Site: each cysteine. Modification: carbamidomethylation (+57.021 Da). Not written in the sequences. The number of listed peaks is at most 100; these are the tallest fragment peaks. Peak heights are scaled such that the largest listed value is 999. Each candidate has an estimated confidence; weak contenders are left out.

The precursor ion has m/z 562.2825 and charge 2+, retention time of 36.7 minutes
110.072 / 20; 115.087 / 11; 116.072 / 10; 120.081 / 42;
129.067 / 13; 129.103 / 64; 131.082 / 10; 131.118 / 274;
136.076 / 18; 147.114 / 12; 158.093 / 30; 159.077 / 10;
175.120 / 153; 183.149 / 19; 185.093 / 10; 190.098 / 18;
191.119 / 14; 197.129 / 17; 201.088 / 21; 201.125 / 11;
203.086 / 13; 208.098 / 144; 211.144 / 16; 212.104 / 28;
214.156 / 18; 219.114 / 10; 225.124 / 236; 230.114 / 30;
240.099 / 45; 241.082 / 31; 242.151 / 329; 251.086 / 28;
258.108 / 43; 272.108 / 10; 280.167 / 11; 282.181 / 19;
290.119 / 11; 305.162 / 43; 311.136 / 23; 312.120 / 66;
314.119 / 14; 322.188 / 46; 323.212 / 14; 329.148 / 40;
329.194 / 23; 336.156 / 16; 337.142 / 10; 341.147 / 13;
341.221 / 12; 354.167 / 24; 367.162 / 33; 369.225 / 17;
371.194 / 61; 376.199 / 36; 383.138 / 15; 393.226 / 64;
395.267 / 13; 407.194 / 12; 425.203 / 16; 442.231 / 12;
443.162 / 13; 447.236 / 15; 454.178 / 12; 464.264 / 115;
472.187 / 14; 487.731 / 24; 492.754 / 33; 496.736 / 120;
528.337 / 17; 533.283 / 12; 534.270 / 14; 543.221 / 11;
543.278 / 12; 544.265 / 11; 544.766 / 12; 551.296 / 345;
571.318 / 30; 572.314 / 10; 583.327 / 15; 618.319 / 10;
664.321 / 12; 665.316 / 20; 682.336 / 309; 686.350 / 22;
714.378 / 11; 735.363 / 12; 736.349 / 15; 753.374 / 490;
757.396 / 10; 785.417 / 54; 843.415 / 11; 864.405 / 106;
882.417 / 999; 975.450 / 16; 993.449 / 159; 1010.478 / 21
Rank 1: LQEAMSAAFR
Est. probability: 99%
Molecular formula: C48H78N14O15S
Theoretical neutral mass: 1122.5492 Da
Protein: Hsp70-binding protein 1 (HSPBP1, Q9NZL4)
Taxon: Homo sapiens
Observed mass: 1122.550 Da
Stretches of unproven order: none
Fragment ions: 175.120 [y1], 322.188 [y2], 393.226 [y3], 464.264 [y4], 551.296 [y5], 682.336 [y6], 753.374 [y7], 882.417 [y8], 1010.478 [y9], 242.151 [b2], 371.194 [b3], 442.231 [b4], 158.093 [y1-NH3], 305.162 [y2-NH3], 376.199 [y3-NH3], 447.236 [y4-NH3], 533.283 [y5-H2O], 534.270 [y5-NH3], 664.321 [y6-H2O], 665.316 [y6-NH3], 735.363 [y7-H2O], 736.349 [y7-NH3], 864.405 [y8-H2O], 993.449 [y9-NH3], 496.736 [y9-H2O++], 225.124 [b2-NH3], 354.167 [b3-NH3], 425.203 [b4-NH3], 214.156 [a2], 131.082 [int SA-CO], 159.077 [int SA], 191.119 [int AF-CO], 201.088 [int EA], 203.086 [int AM], 212.104 [int SAA-H2O], 219.114 [int AF], 230.114 [int SAA], 240.099 [int QE-H2O], 258.108 [int QE], 272.108 [int AMS-H2O], 290.119 [int AMS], 311.136 [int QEA-H2O], 329.148 [int QEA], 120.081 [F immonium]

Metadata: The sample was obtained from Homo sapiens. Spectra were acquired by HCD fragmentation.